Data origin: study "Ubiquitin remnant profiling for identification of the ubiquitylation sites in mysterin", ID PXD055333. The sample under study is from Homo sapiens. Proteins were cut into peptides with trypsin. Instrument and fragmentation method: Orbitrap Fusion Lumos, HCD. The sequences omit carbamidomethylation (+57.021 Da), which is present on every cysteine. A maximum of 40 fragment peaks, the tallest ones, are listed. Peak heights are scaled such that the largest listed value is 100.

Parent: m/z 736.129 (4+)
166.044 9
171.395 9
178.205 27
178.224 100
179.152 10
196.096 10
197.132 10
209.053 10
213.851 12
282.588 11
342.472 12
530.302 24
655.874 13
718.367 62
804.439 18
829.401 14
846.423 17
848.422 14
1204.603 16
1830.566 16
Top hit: FLEHLSGAGK(+114.04)AIGVLTSGGDAQGMNAAVR
Estimated confidence: about even, 60%
What each peak is: 530.302 y5+, 718.367 y7+, 804.439 b15++, 829.401 y8-NH3+, 846.423 y8+